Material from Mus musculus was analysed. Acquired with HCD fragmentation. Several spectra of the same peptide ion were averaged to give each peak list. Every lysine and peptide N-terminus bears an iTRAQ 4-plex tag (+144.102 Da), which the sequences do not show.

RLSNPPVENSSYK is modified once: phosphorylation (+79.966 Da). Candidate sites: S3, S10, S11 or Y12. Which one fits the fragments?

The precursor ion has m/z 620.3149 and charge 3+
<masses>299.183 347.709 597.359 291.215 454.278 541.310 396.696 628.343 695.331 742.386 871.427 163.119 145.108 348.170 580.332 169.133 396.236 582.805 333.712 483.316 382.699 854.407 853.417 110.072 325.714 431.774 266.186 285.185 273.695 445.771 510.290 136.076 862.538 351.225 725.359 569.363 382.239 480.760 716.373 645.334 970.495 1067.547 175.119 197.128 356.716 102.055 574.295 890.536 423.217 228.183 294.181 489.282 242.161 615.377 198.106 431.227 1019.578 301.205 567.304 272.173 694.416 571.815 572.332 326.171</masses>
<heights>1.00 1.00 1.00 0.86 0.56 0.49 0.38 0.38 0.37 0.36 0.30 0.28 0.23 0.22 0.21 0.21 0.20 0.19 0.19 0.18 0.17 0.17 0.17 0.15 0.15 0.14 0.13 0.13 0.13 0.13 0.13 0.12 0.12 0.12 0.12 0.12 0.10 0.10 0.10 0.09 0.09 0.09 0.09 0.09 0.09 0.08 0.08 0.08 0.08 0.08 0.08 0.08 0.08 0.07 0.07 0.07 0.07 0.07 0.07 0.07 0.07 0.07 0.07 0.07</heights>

Ion evidence (b5++ at 396.696, y4 at 628.343 and b4 at 695.331) fits S3, not S10. b5++ at 396.696, y3 at 541.310 and y4 at 628.343 will fit S3 but will not fit S11. S3, not Y12, is consistent with b5++ at 396.696, y2 at 454.278 and y3 at 541.310. The peptide is RLS[Phospho]NPPVENSSYK, with the modification on S3.

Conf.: very strong, 99%
Peak labels: {"102.055": "E immonium", "136.076": "Y immonium", "145.108": "tag ion", "169.133": "int. PV-CO", "197.128": "int. PV", "242.161": "b3-H3PO4++", "291.215": "y1", "294.181": "int. PPV", "299.183": "b4-H3PO4++", "326.171": "int. PVE", "347.709": "b5-H3PO4++", "348.170": "b4++", "396.236": "b6-H3PO4++", "396.696": "b5++", "423.217": "int. PPVE", "445.771": "b7-H3PO4++", "454.278": "y2", "483.316": "b3-H3PO4", "510.290": "b8-H3PO4++", "541.310": "y3", "574.295": "y9-NH3++", "582.805": "y9++", "597.359": "b4-H3PO4", "628.343": "y4", "694.416": "b5-H3PO4", "695.331": "b4", "725.359": "y5-NH3", "742.386": "y5", "853.417": "y6-H2O", "854.407": "y6-NH3", "871.427": "y6", "890.536": "b7-H3PO4", "970.495": "y7", "1019.578": "b8-H3PO4", "1067.547": "y8"}